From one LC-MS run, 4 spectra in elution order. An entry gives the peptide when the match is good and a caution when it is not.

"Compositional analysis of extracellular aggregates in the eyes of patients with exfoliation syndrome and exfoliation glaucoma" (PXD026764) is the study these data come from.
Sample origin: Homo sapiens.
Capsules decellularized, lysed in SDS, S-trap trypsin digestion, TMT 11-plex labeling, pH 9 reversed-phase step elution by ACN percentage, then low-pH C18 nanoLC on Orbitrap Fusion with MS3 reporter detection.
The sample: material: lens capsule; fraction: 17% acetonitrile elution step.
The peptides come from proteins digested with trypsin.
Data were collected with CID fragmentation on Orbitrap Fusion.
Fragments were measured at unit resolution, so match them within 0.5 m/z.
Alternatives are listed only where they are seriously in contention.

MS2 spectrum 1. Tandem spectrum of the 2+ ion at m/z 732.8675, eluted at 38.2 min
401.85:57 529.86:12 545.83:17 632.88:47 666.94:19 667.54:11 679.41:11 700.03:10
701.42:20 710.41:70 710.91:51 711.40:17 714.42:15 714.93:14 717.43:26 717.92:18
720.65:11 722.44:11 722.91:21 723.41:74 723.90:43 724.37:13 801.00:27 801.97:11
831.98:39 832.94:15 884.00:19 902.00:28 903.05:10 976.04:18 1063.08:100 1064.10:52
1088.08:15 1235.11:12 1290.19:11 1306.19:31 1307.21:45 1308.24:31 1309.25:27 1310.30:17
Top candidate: (tmt)-GDSGSPATWTTR
Confidence: good, 90%
Modifications: a TMT 6/10/11-plex tag on the N-terminus; From protein: Collagen alpha-3(IV) chain (COL4A3, Q01955); Measured neutral mass: 1463.720 Da
What each peak is: 401.85 (b2); 545.83 (b4 or y4-NH3); 632.88 (b5); 717.92 (y6-NH3); 723.41 (prec-H2O^2); 801.00 (b7); 801.97 (b7 iso1); 831.98 (y7); 832.94 (y7 iso1); 884.00 (b8-H2O); 902.00 (b8); 903.05 (b8 iso1); 976.04 (y9); 1063.08 (y10); 1064.10 (y10 iso1); 1088.08 (b9); 1290.19 (b11)

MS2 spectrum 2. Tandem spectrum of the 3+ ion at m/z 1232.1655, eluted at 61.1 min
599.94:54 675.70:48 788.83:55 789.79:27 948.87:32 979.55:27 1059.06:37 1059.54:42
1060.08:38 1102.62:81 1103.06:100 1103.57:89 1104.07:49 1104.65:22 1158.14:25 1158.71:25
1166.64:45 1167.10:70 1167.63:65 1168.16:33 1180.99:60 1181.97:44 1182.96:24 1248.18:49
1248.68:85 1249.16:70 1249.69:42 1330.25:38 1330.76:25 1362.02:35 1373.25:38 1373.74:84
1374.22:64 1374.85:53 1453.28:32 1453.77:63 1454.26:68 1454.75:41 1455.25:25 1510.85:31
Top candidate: not identified
Measured neutral mass: 3693.475 Da

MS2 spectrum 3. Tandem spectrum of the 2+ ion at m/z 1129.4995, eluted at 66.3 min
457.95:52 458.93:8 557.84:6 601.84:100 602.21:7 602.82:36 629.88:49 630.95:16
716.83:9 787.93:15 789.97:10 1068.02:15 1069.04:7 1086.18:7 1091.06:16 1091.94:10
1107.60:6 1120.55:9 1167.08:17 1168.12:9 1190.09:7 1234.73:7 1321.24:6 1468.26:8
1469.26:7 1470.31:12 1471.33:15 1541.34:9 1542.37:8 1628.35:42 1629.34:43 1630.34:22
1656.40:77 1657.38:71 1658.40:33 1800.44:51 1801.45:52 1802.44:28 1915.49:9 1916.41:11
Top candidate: (tmt)-IDGDC(cam)FMVSSEADTYYR
Confidence: firm, 98%
Modifications: a TMT 6/10/11-plex tag on the N-terminus and carbamidomethylation on C5; Measured neutral mass: 2256.984 Da
What each peak is: 457.95 (b2); 458.93 (b2 iso1); 601.84 (y4); 629.88 (b4); 630.95 (b4 iso1); 716.83 (y5); 787.93 (y6); 789.97 (b5); 1068.02 (b7); 1069.04 (b7 iso1); 1091.06 (y9); 1091.94 (y9 iso1); 1167.08 (b8); 1168.12 (b8 iso1); 1190.09 (y10); 1321.24 (y11); 1468.26 (y12); 1469.26 (y12 iso1); 1470.31 (b11); 1541.34 (b12); 1542.37 (b12 iso1); 1628.35 (y13); 1629.34 (y13 iso1); 1656.40 (b13); 1657.38 (b13 iso1); 1800.44 (y15); 1801.45 (y15 iso1); 1915.49 (y16); 1916.41 (y16 iso1)

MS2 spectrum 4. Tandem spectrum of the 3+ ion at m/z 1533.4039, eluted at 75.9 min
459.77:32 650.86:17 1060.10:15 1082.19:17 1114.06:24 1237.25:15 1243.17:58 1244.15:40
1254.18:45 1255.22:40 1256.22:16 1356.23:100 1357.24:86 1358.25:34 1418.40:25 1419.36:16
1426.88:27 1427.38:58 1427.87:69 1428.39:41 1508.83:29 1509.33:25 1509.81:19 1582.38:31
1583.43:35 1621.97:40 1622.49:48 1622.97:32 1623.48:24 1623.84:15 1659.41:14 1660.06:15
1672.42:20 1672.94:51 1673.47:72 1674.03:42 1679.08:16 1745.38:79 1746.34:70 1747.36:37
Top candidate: (tmt)-YEEYGGGEELPEYPPQGFYPAPERPYVPPPPPPPDGLDR
Confidence: good, 90%
Modifications: a TMT 6/10/11-plex tag on the N-terminus; From protein: Lysyl oxidase homolog 1 (LOXL1, Q08397); Measured neutral mass: 4597.190 Da
What each peak is: 459.77 (y4); 650.86 (b3); 1060.10 (y10); 1082.19 (y20^2); 1114.06 (b8); 1237.25 (y22^2 or y12-NH3); 1243.17 (b9); 1244.15 (b9 iso1); 1254.18 (y12); 1255.22 (y12 iso1); 1356.23 (b10); 1357.24 (b10 iso1); 1418.40 (y26-NH3^2 or y26-H2O^2); 1427.38 (y26^2); 1508.83 (y27^2); 1582.38 (b12); 1583.43 (b12 iso1); 1621.97 (y29^2); 1672.94 (b27^2); 1745.38 (b13); 1746.34 (b13 iso1)